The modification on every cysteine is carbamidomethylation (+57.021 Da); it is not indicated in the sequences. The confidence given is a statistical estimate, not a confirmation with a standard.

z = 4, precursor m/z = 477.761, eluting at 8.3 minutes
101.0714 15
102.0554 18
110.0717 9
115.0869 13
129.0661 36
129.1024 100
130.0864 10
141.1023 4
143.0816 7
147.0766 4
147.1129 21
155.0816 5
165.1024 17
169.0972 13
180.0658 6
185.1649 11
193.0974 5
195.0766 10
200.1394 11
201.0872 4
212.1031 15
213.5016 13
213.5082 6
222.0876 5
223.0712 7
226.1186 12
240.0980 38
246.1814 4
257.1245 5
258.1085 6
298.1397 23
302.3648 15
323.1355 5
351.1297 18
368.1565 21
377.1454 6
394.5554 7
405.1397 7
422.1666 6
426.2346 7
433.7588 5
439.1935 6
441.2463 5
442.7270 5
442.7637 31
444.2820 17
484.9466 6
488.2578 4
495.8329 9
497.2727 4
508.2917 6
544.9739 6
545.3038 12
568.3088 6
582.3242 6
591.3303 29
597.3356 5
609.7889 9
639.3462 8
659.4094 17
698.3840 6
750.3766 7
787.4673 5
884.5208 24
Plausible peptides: {"EQQAAAKPAEPQSKPTVK": "confident, 99%"}
Molecular formula: C82H138N24O28; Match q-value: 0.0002; Protein: UPF0422 protein lpg2959 (lpg2959, Q5ZRC3); Observed mass: 1907.015 Da; Stretches of unproven order: E1-Q2, A4-K7, P8-E10, S13-K14, P15-T16
Ions assigned: {"y1-H2O": 129.10, "b2-H2O": 240.10, "y8 2+": 442.76, "y11 2+": 591.33, "y8": 884.52, "int(PAE)": 298.14, "b3-H2O": 368.16, "y1": 147.11, "a1": 102.06, "y4": 444.28, "y6": 659.41, "imm Q": 101.07, "y1-NH3": 130.09, "int(PQSKPT)": 639.35, "y11 3+": 394.56, "int(KPAE)": 426.23, "b4-H2O": 439.19, "y15 3+": 508.29, "b2": 258.11, "y11-H2O 2+": 582.32, "int(PQSK)": 441.25, "y7": 787.47, "y8-H2O 2+": 433.76, "y2": 246.18}

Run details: Sample: Legionella pneumophila. Peptides were produced with trypsin as the protease. MS2 spectra: HCD, acquired on Q Exactive.